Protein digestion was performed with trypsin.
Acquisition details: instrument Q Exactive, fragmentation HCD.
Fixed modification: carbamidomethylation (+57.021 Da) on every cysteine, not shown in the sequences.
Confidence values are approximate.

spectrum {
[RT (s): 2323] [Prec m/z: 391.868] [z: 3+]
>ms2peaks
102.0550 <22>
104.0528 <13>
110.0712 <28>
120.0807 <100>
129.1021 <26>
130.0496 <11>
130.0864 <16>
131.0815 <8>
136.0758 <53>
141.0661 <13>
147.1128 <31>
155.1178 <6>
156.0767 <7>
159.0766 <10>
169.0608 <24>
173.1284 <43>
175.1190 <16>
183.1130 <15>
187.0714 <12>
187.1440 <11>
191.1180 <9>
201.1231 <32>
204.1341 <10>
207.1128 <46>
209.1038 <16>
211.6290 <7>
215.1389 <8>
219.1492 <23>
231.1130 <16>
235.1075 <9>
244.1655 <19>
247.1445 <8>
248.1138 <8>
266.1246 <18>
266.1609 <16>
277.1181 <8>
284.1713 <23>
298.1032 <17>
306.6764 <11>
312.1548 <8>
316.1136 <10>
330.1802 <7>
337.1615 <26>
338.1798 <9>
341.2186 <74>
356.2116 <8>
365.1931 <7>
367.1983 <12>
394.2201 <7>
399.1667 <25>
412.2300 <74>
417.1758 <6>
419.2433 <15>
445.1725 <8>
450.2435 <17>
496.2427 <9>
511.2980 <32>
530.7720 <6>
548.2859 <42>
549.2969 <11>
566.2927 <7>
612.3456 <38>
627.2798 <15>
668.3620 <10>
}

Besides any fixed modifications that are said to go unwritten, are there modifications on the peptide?
None.

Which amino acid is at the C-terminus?
K = lysine.

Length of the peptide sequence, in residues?
Peptide length = 11 residues.

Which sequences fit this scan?
1. EGEFVTVGAHK, 99%

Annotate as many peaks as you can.
y1+ 147.1128 | y2+ 284.1713 | y4+ 412.2300 | y5+ 511.2980 | y6+ 612.3456 | y6++ 306.6764 | y7++ 356.2116 | b2+ 187.0714 | b3+ 316.1136 | y1-H2O+ 129.1021 | y1-NH3+ 130.0864 | y2-H2O+ 266.1609 | y3-NH3+ 338.1798 | y4-H2O+ 394.2201 | b2-H2O+ 169.0608 | b3-H2O+ 298.1032 | b4-H2O+ 445.1725 | a1+ 102.0550 | a2+ 159.0766 | int GAH 266.1246 | int VGAH 365.1931 | Imm-H 110.0712 | Imm-F 120.0807
Another precursor seems to contribute: AHQLVMEGYK, 3+, precursor 392.53. Ions: b2+ 209.1038 | b3+ 337.1615 | y3+ 367.1983 | b4+ 450.2435 | y4+ 496.2427 | y5+ 627.2798